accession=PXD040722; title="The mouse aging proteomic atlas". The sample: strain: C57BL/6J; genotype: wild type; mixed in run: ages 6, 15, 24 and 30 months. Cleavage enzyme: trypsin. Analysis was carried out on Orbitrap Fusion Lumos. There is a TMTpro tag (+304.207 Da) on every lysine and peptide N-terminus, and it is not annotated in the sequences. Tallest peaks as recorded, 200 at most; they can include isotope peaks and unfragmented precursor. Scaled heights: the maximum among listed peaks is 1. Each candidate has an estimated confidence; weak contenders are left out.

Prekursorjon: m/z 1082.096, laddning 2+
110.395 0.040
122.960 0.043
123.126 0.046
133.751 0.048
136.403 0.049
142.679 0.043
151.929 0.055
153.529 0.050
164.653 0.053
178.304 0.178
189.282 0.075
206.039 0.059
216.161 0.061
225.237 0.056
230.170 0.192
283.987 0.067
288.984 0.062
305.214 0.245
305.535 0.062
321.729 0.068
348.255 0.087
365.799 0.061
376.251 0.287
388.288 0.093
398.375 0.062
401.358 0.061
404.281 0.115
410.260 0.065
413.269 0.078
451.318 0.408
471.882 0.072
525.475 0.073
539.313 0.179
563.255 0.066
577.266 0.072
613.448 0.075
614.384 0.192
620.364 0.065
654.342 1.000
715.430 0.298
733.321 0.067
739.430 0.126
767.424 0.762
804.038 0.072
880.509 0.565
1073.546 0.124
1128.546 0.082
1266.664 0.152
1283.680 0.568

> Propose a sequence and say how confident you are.
AYDLLPIENDTYK
Certainty: very strong
Other possibilities: none in contention

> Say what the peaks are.
305.214 cleaved tag, 348.255 a(1), 376.251 b(1), 451.318 y(1), 539.313 b(2), 614.384 y(2), 654.342 b(3), 715.430 y(3), 739.430 a(4), 767.424 b(4), 880.509 b(5), 1073.546 y(6), 1266.664 y(8)-NH3, 1283.680 y(8)

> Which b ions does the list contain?
b1, b2, b3, b4 and b5.

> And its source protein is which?
Syntaxin-binding protein 3 (Stxbp3, Q60770), residues 258 to 270.

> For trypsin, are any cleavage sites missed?
There are none.